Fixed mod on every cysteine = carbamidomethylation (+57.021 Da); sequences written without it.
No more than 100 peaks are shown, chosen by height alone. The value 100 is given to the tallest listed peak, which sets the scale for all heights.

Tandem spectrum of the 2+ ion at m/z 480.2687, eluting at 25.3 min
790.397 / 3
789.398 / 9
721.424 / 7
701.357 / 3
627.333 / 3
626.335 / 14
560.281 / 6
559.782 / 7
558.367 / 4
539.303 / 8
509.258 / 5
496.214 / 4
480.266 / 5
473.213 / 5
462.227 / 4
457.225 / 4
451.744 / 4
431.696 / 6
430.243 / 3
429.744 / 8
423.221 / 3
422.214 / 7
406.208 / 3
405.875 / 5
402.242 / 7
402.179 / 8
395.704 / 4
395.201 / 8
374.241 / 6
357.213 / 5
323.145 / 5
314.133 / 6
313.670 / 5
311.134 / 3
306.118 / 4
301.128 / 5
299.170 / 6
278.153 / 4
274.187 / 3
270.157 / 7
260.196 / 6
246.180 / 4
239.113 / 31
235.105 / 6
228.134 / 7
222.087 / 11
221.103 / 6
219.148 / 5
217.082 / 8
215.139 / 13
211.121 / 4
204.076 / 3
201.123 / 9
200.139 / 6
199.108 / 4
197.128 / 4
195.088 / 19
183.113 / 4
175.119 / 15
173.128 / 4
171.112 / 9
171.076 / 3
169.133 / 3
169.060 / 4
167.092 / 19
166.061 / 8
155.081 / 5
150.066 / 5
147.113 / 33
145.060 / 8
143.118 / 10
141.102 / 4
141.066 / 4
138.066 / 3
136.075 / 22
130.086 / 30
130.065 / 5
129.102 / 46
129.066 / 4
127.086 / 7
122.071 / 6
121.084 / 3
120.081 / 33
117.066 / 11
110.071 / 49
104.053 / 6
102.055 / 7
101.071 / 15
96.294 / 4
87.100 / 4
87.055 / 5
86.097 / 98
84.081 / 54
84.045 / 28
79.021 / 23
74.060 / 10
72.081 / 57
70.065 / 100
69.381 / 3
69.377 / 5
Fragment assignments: 147.113 y1 +K, 260.196 y2 +L, 374.241 y3 +N, 721.424 y6 +YAI, 429.744 y7²⁺ +H, 239.113 b2 +TH, 402.179 b3 +Y, 473.213 b4 +A, 129.102 y1-H2O, 130.086 y1-NH3, 357.213 y3-NH3, 221.103 b2-H2O, 74.060 a1, 211.121 a2, 480.266 precursor²⁺, 299.170 int AIN, 84.081 immonium K-NH3, 86.097 immonium L/I, 87.055 immonium N, 110.071 immonium H, 136.075 immonium Y, 87.100 immonium L/I iso1, 430.243 y7²⁺ iso1
Possible peptides:
#1 THYAINLK 99%
PTMs: none
Elemental formula: C44H70N12O12
Mass error: -0.8 ppm
Matched intensity: 40%
Bond coverage: 7 of 7
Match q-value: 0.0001
Organism: Escherichia coli
Precursor neutral mass: 958.523 Da

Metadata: Sample: Escherichia coli. Digestion of the proteins employed trypsin. Instrument: Q Exactive (fragmentation by HCD).